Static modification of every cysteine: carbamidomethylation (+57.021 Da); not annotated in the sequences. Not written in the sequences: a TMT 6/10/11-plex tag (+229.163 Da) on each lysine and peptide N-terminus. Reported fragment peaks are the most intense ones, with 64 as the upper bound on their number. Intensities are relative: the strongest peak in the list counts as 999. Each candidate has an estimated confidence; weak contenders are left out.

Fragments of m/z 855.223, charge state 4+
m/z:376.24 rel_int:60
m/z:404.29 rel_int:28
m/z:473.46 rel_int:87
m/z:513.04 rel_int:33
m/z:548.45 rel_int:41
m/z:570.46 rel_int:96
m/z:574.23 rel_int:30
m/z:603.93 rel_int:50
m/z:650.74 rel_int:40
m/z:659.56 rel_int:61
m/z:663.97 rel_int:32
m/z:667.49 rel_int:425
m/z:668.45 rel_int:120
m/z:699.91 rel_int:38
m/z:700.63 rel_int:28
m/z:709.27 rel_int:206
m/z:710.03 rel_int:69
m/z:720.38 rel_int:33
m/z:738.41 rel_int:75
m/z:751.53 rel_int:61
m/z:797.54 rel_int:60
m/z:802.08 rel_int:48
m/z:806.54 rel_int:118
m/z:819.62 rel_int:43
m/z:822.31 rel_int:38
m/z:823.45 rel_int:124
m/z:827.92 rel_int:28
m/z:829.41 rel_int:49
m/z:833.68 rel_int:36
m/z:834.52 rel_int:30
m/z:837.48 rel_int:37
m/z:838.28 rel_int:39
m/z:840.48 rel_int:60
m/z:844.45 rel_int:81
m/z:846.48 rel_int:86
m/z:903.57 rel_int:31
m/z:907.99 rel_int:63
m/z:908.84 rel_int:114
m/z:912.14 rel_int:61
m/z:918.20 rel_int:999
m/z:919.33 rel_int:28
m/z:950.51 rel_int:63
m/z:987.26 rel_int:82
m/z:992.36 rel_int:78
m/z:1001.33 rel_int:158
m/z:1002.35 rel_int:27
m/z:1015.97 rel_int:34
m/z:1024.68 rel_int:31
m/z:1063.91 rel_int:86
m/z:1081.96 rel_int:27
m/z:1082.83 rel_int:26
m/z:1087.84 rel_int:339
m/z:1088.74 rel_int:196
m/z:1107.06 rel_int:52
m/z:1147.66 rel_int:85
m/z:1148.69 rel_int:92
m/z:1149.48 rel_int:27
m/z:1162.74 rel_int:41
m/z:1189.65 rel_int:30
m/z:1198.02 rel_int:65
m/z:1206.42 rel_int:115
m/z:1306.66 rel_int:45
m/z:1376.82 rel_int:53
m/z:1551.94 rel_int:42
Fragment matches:
  376.24 y(1)+
  473.46 y(2)+
  570.46 y(3)+
  667.49 y(4)+
  1024.68 y(5)+
  513.04 y(5)++
  846.48 y(11)++
  1206.42 b(9)+
  907.99 b(16)++
  918.20 b(22)+++
  844.45 b(6)-H2O+
  1189.65 b(9)-NH3+
  668.45 y(4)+ M+1
Possible identities:
- GSSSWQTSRPPAQGASWPPQAKPPPK - 0.99
Formula: C146[13C]12H244N39[15N]3O42
Calculated monoisotopic mass: 3416.8562 Da
Share of listed intensity explained: 40%
Bonds covered: 8 of 25
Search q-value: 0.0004
Source protein: Cyclin-G-associated kinase (GAK, O14976)
Residues: 1115-1140
Organism: Homo sapiens
Measured neutral mass: 3416.863 Da
Order not fixed by the main ion series: G1-R9, P10-A15, W17-A21

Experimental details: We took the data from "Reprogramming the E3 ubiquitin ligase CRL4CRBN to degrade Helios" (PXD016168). The biological material was derived from Homo sapiens. The sample: run type: fraction series; strain: Jurkat; material: cells; health: T-cell acute lymphoblastic leukemia cell line; time: 4 hours; tmt channels: vehicle (DMSO) x3, ALV1 1 µM, ALV2 1 µM; fraction: 8. The peptides result from digestion with trypsin. Fragmentation by CID; spectra measured on Orbitrap Fusion Lumos. Fragment tolerance: 0.5 m/z.